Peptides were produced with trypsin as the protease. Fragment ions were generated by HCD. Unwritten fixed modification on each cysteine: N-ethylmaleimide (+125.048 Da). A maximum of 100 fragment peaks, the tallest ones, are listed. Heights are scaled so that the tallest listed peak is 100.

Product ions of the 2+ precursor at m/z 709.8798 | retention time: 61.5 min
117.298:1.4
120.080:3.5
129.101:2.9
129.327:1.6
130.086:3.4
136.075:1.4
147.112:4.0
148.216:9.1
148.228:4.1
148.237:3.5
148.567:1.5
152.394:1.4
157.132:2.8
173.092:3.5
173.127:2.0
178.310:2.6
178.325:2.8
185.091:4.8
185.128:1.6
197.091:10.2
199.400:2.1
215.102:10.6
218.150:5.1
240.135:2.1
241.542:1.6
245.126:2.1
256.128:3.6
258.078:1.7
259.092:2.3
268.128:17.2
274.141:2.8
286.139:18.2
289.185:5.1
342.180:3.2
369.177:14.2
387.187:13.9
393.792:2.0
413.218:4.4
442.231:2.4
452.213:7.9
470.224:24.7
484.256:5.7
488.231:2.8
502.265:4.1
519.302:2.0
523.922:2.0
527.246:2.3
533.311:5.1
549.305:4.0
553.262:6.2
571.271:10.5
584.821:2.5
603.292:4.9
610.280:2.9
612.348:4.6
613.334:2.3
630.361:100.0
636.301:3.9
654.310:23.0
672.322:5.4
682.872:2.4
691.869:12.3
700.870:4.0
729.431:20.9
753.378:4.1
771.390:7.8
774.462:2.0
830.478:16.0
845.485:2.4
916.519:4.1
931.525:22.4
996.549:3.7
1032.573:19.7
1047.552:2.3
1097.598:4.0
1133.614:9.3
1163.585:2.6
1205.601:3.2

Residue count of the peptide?
14 amino acid residues.

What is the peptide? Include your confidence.
(+42.01)-ATATTTTVPPFAAK (0.99)

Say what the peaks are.
m/z 147.112: y1
m/z 218.150: y2
m/z 289.185: y3
m/z 533.311: y5
m/z 630.361: y6
m/z 729.431: y7
m/z 830.478: y8
m/z 931.525: y9
m/z 1032.573: y10
m/z 1133.614: y11
m/z 215.102: b2
m/z 286.139: b3
m/z 387.187: b4
m/z 488.231: b5
m/z 129.101: y1-H2O
m/z 130.086: y1-NH3
m/z 613.334: y6-NH3
m/z 197.091: b2-H2O
m/z 268.128: b3-H2O
m/z 369.177: b4-H2O
m/z 470.224: b5-H2O
m/z 571.271: b6-H2O
m/z 672.322: b7-H2O
m/z 771.390: b8-H2O
m/z 700.870: parent-H2O(2+)
m/z 173.092: int(TA)
m/z 245.126: int(PF)
m/z 256.128: int(TAT-H2O)
m/z 274.141: int(TAT)
m/z 342.180: int(PPF)
m/z 413.218: int(PPFA)
m/z 484.256: int(PPFAA)
m/z 120.080: imm F

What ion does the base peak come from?
The identity of the m/z 630.361 peak is y6: the last 6 residues (PPFAAK), charge 1+.